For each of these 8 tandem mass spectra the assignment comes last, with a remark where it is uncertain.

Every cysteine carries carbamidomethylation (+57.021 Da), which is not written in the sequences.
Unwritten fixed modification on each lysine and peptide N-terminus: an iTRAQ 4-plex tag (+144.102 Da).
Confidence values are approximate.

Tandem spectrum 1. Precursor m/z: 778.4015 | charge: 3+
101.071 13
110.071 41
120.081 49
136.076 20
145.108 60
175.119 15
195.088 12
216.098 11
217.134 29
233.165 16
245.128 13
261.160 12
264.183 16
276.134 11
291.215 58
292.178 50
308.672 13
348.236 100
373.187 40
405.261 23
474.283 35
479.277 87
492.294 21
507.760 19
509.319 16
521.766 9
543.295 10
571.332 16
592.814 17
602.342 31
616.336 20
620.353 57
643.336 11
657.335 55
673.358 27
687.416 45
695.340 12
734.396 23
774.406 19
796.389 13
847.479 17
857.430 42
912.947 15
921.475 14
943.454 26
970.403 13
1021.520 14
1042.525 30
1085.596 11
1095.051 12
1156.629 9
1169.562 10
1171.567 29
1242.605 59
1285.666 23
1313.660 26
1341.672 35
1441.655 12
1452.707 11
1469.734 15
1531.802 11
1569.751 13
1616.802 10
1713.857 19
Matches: not identified

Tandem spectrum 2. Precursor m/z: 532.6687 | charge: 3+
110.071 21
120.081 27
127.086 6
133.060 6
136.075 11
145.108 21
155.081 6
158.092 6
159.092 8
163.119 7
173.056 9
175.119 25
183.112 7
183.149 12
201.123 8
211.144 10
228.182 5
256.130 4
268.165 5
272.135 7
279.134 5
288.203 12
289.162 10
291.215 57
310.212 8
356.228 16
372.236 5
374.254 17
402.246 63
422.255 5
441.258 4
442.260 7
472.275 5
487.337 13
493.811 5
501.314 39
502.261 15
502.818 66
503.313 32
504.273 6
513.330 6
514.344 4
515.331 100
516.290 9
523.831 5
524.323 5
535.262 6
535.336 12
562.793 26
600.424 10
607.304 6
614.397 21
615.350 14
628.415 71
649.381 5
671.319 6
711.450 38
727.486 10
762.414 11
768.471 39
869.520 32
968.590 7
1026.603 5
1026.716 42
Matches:
#1 SGLLLVTGPLVINR - 99%
Mods: only the fixed ones
Calculated monoisotopic mass: 1594.9892 Da
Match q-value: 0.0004
Species: Mus musculus
Fragment annotation: 515.331 is b4, 628.415 is b5, 402.246 is b3, 501.314 is y4, 768.471 is y7, 711.450 is y6, 869.520 is y8, 175.119 is y1, 614.397 is y5, 145.108 is tag ion, 374.254 is a3, 356.228 is y6^2, 487.337 is a4, 183.149 is PL-CO internal, 727.486 is b6, 289.162 is b2, 211.144 is PL internal, 600.424 is a5, 310.212 is PLV internal, 201.123 is VT internal, 272.135 is y2-NH3, 183.112 is VT-H2O internal, 968.590 is y9, 155.081 is GP internal, 127.086 is GP-CO internal, 158.092 is y1-NH3, 268.165 is GPL internal, 256.130 is TGP internal

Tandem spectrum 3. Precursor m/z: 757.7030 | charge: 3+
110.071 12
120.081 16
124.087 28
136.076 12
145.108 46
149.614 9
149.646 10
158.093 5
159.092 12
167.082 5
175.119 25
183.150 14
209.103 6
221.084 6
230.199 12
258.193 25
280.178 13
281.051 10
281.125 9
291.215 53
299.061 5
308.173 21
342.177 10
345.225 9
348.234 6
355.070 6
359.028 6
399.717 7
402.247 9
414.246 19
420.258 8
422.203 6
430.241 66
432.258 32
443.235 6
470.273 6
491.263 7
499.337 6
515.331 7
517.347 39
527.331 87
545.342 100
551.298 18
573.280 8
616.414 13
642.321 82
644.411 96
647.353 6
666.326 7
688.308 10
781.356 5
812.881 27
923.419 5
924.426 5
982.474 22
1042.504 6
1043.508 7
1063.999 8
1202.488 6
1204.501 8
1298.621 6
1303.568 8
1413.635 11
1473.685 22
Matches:
#1 YPIEHGIITNWDDMEK with a sodium ion in place of a proton (+21.982 Da); the site is not settled - 40%
Fragment annotation: 291.215 is y1, 145.108 is tag ion, 812.881 is y12^2, 982.474 is y15^2, 308.173 is b1, 551.298 is y3, 280.178 is a1, 136.076 is imm(Y), 159.092 is imm(W), 110.071 is imm(H), 1413.635 is y10-NH3, 688.308 is y4, 402.247 is y2-H2O, 420.258 is y2, 1204.501 is y8, 647.353 is b4

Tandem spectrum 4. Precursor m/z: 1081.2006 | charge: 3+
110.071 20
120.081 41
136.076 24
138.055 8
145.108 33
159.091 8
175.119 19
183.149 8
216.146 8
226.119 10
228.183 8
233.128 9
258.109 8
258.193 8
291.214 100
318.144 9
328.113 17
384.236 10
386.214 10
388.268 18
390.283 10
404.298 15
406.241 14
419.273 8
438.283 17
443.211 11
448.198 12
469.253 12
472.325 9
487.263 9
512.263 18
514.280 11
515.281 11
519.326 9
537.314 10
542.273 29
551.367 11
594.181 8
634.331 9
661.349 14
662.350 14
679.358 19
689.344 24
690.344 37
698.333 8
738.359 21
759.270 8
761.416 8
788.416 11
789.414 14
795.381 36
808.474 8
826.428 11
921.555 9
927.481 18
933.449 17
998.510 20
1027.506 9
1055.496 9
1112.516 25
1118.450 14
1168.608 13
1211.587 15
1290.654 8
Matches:
#1 FYGPEGPYGVFAGRDASRGLATFCLDK as its M+2 isotope - 90%
Mods: only the fixed ones
Calculated monoisotopic mass: 3238.6113 Da
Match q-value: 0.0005
Species: Mus musculus
Fragment annotation: 291.214 is y1, 120.081 is imm(F), 795.381 is b6, 145.108 is tag ion, 1112.516 is b9, 136.076 is imm(Y), 738.359 is b5, 998.510 is y7, 679.358 is y4, 927.481 is y6, 512.263 is b3, 1211.587 is b10, 662.350 is y4-H2O+i, 406.241 is y2, 661.349 is y4-H2O, 1168.608 is y9, 826.428 is y5, 519.326 is y3, 1027.506 is b18-H2O^2, 1055.496 is b8, 318.144 is YGP internal

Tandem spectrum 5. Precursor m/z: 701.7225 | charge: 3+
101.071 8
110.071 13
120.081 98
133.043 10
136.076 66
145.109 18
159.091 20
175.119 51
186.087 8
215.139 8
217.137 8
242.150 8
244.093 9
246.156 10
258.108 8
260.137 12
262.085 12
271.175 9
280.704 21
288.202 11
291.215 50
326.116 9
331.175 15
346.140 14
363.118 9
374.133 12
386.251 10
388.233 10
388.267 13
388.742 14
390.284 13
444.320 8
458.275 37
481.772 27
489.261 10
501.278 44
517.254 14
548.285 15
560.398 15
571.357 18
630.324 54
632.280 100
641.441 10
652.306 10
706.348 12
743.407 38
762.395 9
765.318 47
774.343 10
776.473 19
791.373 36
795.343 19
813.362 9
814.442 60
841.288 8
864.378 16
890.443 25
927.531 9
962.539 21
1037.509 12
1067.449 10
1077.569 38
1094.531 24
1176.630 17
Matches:
#1 GLADELALVDADTN(deam)KLR - 99%
Mods: deamidation on N14
Calculated monoisotopic mass: 2102.1463 Da
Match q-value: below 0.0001
Fragment annotation: 814.442 is b7, 630.324 is b5, 175.119 is y1, 501.278 is b4, 743.407 is b6, 1077.569 is y8, 481.772 is y7^2, 280.704 is y3^2, 962.539 is y7, 776.473 is y5, 145.109 is tag ion, 1176.630 is y9, 560.398 is y3, 388.742 is y5^2, 288.202 is y2, 386.251 is b3, 927.531 is b8, 271.175 is y2-NH3

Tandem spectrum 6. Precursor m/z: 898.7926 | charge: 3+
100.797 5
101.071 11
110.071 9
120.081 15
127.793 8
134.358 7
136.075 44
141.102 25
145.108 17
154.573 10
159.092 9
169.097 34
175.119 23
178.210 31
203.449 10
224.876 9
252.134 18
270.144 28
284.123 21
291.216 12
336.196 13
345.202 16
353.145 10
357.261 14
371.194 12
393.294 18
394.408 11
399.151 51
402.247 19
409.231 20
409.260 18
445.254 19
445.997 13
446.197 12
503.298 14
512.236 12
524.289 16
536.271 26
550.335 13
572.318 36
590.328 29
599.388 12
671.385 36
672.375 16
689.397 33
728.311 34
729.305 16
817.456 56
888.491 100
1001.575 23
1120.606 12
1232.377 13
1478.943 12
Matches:
#1 GSITSVQAIYVPADDLTDPAPATTF - 90%
Mods: only the fixed ones
Calculated monoisotopic mass: 2693.3558 Da
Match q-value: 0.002
Species: Mus musculus
Fragment annotation: 888.491 is b8, 817.456 is b7, 399.151 is PADD internal, 136.075 is imm(Y), 671.385 is b6-H2O, 572.318 is b5-H2O, 689.397 is b6, 590.328 is b5, 270.144 is PAT internal, 536.271 is y5, 1001.575 is b9, 284.123 is PAD internal, 402.247 is b3, 252.134 is PAT-H2O internal, 145.108 is tag ion, 120.081 is imm(F), 503.298 is b4, 512.236 is PADDL internal, 371.194 is PATT internal, 101.071 is imm(Q)

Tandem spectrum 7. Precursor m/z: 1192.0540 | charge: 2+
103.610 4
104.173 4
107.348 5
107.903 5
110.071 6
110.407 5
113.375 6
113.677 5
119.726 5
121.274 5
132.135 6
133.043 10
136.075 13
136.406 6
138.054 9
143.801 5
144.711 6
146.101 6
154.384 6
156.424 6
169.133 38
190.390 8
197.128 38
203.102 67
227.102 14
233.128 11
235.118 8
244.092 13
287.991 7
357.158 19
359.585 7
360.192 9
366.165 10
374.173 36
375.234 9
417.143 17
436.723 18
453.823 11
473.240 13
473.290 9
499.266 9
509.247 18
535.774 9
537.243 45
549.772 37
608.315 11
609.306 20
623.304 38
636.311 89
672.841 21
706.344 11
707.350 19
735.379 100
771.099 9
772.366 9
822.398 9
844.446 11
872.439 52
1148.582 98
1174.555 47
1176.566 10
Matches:
#1 N(deam)NYVVHPEFVSETCPVYPS - 55%
#2 NN(deam)YVVHPEFVSETCPVYPS - 45%
Localization is not certain.
Species: Mus musculus
Fragment annotation, assuming the first: 735.379 is b5, 636.311 is b4, 203.102 is y2, 872.439 is b6, 537.243 is b3, 169.133 is PV-CO internal, 623.304 is b9^2, 197.128 is PV internal, 374.173 is PEF internal, 672.841 is b10^2, 707.350 is b11-H2O^2, 357.158 is CPV internal, 509.247 is a3, 227.102 is PE internal, 473.240 is PEFV internal, 136.075 is imm(Y), 844.446 is a6, 608.315 is a4, 133.043 is imm(C(cam)), 366.165 is y3, 822.398 is b13-H2O^2, 772.366 is b12-NH3^2, 499.266 is YVVH internal, 360.192 is PVY internal, 235.118 is HP internal, 110.071 is imm(H)

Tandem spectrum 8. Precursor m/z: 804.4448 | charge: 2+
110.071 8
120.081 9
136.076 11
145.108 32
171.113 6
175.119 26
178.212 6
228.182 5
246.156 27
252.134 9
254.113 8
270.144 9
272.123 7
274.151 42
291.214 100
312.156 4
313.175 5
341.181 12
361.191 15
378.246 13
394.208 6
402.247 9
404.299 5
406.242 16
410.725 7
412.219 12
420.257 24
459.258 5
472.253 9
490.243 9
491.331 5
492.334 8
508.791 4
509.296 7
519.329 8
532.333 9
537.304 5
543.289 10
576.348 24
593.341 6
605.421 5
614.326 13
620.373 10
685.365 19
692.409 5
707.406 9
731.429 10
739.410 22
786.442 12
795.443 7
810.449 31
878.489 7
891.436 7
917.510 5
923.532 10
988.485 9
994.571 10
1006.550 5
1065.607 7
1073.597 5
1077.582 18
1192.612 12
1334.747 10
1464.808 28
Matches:
#1 EPTAAALAYGLDK - 50%
#2 EPTAAAIAYGLDK - 50%
The sequence fits with Ile and with Leu.
Fragment annotation, assuming the first: 291.214 is y1, 274.151 is b1, 145.108 is tag ion, 810.449 is y6, 246.156 is a1, 576.348 is y4, 739.410 is y5, 685.365 is b6, 406.242 is y2, 614.326 is b5, 412.219 is PTAAA internal, 341.181 is PTAA internal, 136.076 is imm(Y), 994.571 is y8, 543.289 is b4, 923.532 is y7, 1334.747 is y12, 252.134 is PTA-H2O internal, 270.144 is PTA internal, 472.253 is b3, 519.329 is y3, 1065.607 is y9, 795.443 is parent-H2O^2, 171.113 is GL internal

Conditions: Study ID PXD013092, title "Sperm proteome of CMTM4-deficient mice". Sample: Mus musculus. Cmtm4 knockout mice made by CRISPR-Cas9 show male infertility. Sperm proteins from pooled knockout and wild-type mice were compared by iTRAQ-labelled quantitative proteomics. Sample conditions: material: sperm; itraq mix: Cmtm4 knockout and wild type. Enzyme: trypsin. The instrument used was Q Exactive.